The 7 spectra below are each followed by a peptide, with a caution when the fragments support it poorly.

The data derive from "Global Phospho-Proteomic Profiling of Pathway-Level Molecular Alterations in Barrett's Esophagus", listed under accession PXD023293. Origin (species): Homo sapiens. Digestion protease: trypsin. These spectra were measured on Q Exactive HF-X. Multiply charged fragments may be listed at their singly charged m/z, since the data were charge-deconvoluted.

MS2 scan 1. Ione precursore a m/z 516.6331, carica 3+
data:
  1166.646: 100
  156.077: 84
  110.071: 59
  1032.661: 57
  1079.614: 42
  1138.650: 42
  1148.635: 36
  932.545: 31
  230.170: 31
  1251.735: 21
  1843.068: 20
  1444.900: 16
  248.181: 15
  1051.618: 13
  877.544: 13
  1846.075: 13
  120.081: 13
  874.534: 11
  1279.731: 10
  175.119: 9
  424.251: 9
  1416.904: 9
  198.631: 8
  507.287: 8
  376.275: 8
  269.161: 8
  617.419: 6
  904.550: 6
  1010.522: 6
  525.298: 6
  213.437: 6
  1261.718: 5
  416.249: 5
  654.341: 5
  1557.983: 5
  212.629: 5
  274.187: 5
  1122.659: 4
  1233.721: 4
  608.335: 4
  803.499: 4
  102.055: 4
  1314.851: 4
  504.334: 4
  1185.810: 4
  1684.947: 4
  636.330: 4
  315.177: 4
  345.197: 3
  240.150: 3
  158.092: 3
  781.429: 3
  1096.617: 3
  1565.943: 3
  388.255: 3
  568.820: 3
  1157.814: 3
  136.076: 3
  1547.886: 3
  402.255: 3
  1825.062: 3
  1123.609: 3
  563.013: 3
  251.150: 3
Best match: (+229.16)-DK(+229.16)TEFSIIH 0.99
PTMs: a TMT 6/10/11-plex tag on the N-terminus and a TMT 6/10/11-plex tag on K2 | Monoisotopic mass: 1546.8761 Da | Precursor error: +0.9 ppm | Measured neutral mass: 1546.877 Da | Order not fixed by the main ion series: K2-T3
Fragment matches: 102.055 -> immonium E, 110.071 -> immonium H, 120.081 -> immonium F, 156.077 -> y1, 230.170 -> cleaved tag, 251.150 -> y2-H2O, 269.161 -> y2, 345.197 -> b1, 402.255 -> b3^2+, 803.499 -> b3, 904.550 -> a4, 932.545 -> b4, 1051.618 -> a5, 1079.614 -> b5, 1138.650 -> a6, 1148.635 -> b6-H2O, 1166.646 -> b6, 1251.735 -> a7, 1261.718 -> b7-H2O, 1279.731 -> b7, 1547.886 -> precursor

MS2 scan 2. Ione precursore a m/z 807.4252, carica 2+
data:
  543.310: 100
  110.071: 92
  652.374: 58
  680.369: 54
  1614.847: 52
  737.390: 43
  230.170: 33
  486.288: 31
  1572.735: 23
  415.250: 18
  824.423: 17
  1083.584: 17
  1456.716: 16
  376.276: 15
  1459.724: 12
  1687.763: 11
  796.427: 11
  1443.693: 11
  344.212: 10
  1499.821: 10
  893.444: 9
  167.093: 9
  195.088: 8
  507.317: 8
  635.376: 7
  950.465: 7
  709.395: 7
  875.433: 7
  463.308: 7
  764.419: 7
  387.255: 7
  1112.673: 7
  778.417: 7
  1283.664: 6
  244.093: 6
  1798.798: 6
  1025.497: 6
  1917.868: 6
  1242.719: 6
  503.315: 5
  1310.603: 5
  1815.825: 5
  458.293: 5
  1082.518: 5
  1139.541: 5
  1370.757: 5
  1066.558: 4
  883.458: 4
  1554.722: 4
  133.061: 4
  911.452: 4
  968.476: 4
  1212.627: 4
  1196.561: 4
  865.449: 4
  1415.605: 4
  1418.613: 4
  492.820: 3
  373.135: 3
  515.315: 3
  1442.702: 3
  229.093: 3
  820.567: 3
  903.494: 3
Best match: DQEEEYK(+229.16)SK(+229.16) 0.85
PTMs: a TMT 6/10/11-plex tag on K7 and a TMT 6/10/11-plex tag on K9 | Monoisotopic mass: 1612.8350 Da | Precursor error: +0.5 ppm | Measured neutral mass: 1612.836 Da | Order not fixed by the main ion series: D1-Q2, E5-Y6
Fragment matches: 230.170 -> cleaved tag, 244.093 -> b2, 373.135 -> b3, 376.276 -> y1, 463.308 -> y2, 820.567 -> y3, 1112.673 -> y5, 1370.757 -> y7

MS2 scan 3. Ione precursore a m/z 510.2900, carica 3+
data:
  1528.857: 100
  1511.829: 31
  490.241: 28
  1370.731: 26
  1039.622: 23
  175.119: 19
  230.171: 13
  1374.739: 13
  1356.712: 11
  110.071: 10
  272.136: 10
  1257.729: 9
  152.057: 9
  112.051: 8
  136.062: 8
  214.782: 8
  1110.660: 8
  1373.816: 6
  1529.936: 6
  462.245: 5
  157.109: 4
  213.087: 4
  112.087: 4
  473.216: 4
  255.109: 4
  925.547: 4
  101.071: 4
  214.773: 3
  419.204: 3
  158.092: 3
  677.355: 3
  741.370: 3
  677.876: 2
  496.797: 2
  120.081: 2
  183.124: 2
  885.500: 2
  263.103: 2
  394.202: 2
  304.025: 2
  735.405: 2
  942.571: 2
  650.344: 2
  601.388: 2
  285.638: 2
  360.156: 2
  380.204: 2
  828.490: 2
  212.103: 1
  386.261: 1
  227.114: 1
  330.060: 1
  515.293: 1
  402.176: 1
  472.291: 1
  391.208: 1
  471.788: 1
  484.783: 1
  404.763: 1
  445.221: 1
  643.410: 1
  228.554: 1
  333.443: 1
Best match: RDFAPPGQQK(+229.16)R 0.99
PTMs: a TMT 6/10/11-plex tag on K10 | Monoisotopic mass: 1527.8473 Da | Precursor error: +0.6 ppm | Measured neutral mass: 1527.848 Da | Order not fixed by the main ion series: R1-D2, P6-G7, Q8-K10
Fragment matches: 101.071 -> immonium Q, 112.087 -> immonium R-NH3, 120.081 -> immonium F, 157.109 -> y1-H2O, 158.092 -> y1-NH3, 175.119 -> y1, 230.171 -> cleaved tag, 255.109 -> b2-NH3, 272.136 -> b2, 285.638 -> b5-NH3^2+, 391.208 -> a3, 402.176 -> b3-NH3, 419.204 -> b3, 462.245 -> a4, 471.788 -> y6^2+, 472.291 -> y6^2+ isotope, 473.216 -> b4-NH3, 490.241 -> b4, 643.410 -> y3-NH3, 677.876 -> b10^2+, 741.370 -> b7, 828.490 -> y5-NH3, 925.547 -> y6-NH3, 942.571 -> y6, 1039.622 -> y7, 1110.660 -> y8, 1257.729 -> y9, 1528.857 -> precursor

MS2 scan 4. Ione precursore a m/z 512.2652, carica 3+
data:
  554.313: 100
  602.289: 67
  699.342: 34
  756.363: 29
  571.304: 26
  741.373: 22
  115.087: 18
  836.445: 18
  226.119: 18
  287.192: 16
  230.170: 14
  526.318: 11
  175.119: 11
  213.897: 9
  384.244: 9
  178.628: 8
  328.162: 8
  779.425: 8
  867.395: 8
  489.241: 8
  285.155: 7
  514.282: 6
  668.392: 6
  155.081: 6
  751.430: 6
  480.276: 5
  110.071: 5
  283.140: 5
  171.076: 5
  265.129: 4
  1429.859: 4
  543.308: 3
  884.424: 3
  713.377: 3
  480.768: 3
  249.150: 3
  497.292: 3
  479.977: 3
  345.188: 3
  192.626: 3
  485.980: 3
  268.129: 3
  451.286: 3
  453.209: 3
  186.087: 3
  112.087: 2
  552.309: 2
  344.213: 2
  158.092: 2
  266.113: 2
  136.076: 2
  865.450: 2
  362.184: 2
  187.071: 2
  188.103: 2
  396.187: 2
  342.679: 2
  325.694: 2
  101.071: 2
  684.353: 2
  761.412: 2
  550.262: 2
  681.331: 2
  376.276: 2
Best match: (+229.16)-GPP(+15.99)GPQGPP(+15.99)GSP(+15.99)GR 0.75
Measured neutral mass: 1533.774 Da
Fragment matches: 101.071 -> immonium Q, 112.087 -> immonium R-NH3, 155.081 -> internal-GP, 158.092 -> y1-NH3, 171.076 -> internal-P(+15.99)G, 175.119 -> y1, 186.087 -> internal-QG, 226.119 -> internal-PQ, 230.170 -> cleaved tag, 268.129 -> internal-PP(+15.99)G, 283.140 -> internal-GPQ, 287.192 -> b1, 328.162 -> y3-NH3, 345.188 -> y3, 384.244 -> b2, 396.187 -> internal-P(+15.99)GPQ, 453.209 -> internal-P(+15.99)GPQG, 489.241 -> y5, 497.292 -> b3, 526.318 -> a4, 550.262 -> internal-PP(+15.99)GPQG, 554.313 -> b4, 602.289 -> y6, 681.331 -> y7-H2O, 699.342 -> y7, 751.430 -> a6, 756.363 -> y8, 761.412 -> b6-H2O, 779.425 -> b6, 836.445 -> b7, 867.395 -> y9-NH3, 884.424 -> y9

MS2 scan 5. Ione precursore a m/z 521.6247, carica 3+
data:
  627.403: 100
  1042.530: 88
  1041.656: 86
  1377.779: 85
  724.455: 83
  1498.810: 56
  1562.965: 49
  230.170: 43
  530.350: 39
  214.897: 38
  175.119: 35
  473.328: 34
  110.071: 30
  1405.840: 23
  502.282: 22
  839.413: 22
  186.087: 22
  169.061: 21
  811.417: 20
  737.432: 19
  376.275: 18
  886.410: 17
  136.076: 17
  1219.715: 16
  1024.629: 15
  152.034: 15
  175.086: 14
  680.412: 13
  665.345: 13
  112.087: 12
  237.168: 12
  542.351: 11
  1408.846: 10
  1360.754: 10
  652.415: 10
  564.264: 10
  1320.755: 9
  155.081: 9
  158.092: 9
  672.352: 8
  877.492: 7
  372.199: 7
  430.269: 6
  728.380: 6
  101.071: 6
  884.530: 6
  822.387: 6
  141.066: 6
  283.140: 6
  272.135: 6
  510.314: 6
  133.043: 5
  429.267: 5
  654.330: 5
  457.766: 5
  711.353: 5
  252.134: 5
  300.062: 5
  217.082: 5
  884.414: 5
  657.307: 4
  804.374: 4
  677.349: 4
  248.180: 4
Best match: GQGTGRPGQPPGPK(+229.16) 0.99
PTMs: a TMT 6/10/11-plex tag on K14 | Monoisotopic mass: 1561.8528 Da | Precursor error: -0.3 ppm | Measured neutral mass: 1561.852 Da | Order not fixed by the main ion series: G1-Q2, G5-P7
Fragment matches: 101.071 -> immonium Q, 112.087 -> immonium R-NH3, 158.092 -> a2, 169.061 -> b2-NH3, 186.087 -> b2, 230.170 -> cleaved tag, 237.168 -> y2^2+, 252.134 -> internal-PPG, 283.140 -> internal-PGQ, 372.199 -> internal-GTGR, 376.275 -> y1, 473.328 -> y2, 530.350 -> y3, 627.403 -> y4, 654.330 -> b7, 711.353 -> b8, 724.455 -> y5, 811.417 -> a9, 822.387 -> b9-NH3, 839.413 -> b9, 1219.715 -> y10, 1320.755 -> y11, 1360.754 -> y12-NH3, 1377.779 -> y12

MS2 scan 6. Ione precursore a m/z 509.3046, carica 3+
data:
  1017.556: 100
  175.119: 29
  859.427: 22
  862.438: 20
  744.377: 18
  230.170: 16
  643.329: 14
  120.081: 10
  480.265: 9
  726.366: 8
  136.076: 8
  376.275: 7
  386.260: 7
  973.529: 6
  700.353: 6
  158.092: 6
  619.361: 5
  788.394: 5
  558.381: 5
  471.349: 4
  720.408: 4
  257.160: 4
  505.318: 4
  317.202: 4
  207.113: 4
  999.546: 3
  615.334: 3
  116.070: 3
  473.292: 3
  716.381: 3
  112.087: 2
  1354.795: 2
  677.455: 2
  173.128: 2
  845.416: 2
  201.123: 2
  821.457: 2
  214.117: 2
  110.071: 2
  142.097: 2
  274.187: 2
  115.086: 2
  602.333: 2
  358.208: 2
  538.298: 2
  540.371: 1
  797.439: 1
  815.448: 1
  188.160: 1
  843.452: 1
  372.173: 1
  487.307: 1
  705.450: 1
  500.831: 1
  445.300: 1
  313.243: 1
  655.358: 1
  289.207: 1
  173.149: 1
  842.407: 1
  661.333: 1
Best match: IK(+229.16)SFTTNEK(+229.16) 0.90
PTMs: a TMT 6/10/11-plex tag on K2 and a TMT 6/10/11-plex tag on K9 | Monoisotopic mass: 1524.8917 Da | Precursor error: +0.2 ppm | Measured neutral mass: 1524.892 Da | Order not fixed by the main ion series: I1-K2
Fragment matches: 120.081 -> immonium F, 230.170 -> cleaved tag, 376.275 -> y1, 471.349 -> b2, 487.307 -> y2-H2O, 505.318 -> y2, 540.371 -> b3-H2O, 558.381 -> b3, 602.333 -> y3-NH3, 619.361 -> y3, 677.455 -> a4, 705.450 -> b4, 720.408 -> y4, 821.457 -> y5

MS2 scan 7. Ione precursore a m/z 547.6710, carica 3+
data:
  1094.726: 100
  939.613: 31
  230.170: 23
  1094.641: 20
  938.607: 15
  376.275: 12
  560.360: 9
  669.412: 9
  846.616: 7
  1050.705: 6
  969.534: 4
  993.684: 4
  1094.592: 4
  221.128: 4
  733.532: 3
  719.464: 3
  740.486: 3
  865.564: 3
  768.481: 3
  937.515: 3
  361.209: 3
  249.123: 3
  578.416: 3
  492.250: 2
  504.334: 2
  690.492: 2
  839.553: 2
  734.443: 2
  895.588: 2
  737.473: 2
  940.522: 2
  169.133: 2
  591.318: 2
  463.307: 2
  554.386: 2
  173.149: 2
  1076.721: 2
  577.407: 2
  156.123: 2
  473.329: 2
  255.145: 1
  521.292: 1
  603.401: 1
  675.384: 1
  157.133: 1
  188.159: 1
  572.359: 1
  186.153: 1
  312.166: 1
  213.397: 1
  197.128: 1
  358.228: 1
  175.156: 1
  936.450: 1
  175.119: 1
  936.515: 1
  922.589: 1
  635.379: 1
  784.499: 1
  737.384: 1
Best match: VPVK(+229.16)DVVDPSK(+229.16) 0.80
Measured neutral mass: 1639.991 Da
Fragment matches: 169.133 -> a2, 197.128 -> b2, 230.170 -> cleaved tag, 376.275 -> y1, 463.307 -> y2, 560.360 -> y3, 675.384 -> y4, 740.486 -> a5, 768.481 -> b5